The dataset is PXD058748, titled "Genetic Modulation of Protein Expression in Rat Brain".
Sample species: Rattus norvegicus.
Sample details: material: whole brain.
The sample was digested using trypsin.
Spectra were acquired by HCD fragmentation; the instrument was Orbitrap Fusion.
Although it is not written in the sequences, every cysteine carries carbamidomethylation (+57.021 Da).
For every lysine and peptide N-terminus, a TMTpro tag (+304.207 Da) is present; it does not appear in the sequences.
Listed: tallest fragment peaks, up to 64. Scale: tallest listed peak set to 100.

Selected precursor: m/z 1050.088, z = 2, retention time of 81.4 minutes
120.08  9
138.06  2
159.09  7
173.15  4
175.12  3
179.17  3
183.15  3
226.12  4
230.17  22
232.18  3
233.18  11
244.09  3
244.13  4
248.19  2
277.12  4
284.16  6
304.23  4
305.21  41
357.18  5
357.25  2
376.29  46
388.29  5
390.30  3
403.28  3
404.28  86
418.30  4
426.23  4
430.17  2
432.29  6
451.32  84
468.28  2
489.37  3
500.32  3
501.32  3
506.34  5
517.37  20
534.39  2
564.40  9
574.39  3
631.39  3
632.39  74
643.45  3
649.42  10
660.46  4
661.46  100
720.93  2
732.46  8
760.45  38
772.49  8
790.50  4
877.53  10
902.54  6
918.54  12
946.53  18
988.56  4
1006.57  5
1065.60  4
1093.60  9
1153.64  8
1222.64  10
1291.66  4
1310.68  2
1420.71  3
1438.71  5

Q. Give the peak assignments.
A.
- 451.32: y1
- 564.40: y2
- 661.46: y3
- 790.50: y4
- 877.53: y5
- 1006.57: y6
- 1153.64: y7
- 404.28: b1
- 517.37: b2
- 632.39: b3
- 760.45: b4
- 946.53: b5
- 1093.60: b6
- 1222.64: b7
- 1438.71: b9
- 643.45: y3-18
- 772.49: y4-18
- 988.56: y6-18
- 1291.66: b8-18
- 1420.71: b9-18
- 376.29: a1
- 489.37: a2
- 732.46: a4
- 918.54: a5
- 1065.60: a6
- 244.09: internal DQ
- 277.12: internal FE
- 357.18: internal LDQ
- 430.17: internal DQW
- 120.08: immonium F
- 159.09: immonium W
- 305.21: whole tag

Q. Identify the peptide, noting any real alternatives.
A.
1. VLDQWFESEPLK, 99%

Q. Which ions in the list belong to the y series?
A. y1, y2, y3, y4, y5, y6 and y7.

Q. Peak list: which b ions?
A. b1, b2, b3, b4, b5, b6, b7 and b9.